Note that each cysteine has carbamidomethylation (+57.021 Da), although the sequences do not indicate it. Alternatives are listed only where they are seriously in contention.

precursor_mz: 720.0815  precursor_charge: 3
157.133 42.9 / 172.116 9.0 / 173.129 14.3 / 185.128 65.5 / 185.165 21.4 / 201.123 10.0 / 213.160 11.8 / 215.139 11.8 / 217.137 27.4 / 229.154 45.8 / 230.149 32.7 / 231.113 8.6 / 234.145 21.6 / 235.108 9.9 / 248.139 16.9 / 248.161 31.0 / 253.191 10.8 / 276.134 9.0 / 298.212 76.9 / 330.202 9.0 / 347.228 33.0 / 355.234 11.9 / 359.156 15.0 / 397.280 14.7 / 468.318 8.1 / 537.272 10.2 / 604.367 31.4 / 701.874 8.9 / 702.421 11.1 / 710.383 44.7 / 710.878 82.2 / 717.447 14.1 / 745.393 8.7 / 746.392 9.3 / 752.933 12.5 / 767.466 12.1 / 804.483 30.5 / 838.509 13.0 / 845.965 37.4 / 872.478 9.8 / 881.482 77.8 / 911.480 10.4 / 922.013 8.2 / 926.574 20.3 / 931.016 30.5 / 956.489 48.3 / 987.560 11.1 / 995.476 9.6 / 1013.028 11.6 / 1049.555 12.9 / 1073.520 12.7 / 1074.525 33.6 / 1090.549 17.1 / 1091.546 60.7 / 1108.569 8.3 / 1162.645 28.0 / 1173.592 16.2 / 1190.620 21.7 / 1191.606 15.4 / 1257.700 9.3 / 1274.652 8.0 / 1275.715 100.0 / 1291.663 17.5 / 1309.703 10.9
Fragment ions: y2 +SK at 234.145, y3 +I at 347.228, y6 +GSI at 604.367, y7 +I at 717.447, y8 +S at 804.483, y13 at 1275.715, y15++ +TK at 752.933, y17++ +GE at 845.965, y18++ +A at 881.482, y19++ +V at 931.016, y20++ +L at 987.560, b2 +AL at 185.128, b3 +L at 298.212, b4 +V at 397.280, b5 +A at 468.318, y3-NH3 at 330.202, y13-H2O at 1257.700, y18-H2O++ at 872.478, y19-H2O++ at 922.013, a2 at 157.133, internal-SL-CO at 173.129, internal-LV-CO at 185.165, internal-SL at 201.123, internal-LV at 213.160, internal-TK at 230.149, internal-AGET at 359.156
Peptide call: ALLVAGETKPSSSLSIGSIISK
ID confidence: near certain
Formula: C95H168N24O32 | Precursor error: -1.4 ppm | Intensity explained: 50% | Organism: Homo sapiens | Measured neutral mass: 2157.223 Da | Order not fixed by the main ion series: A1-L2, G6-E7, T8-K9, P10-L14, G17-I19, S21-K22

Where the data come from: The sample material stems from Homo sapiens. Sample details: material: lung tissue; clinical group: lung adenocarcinoma tumor; method: nanoLC-MS/MS, Q Exactive Plus, data-dependent, label-free. Precursor fragmentation: HCD.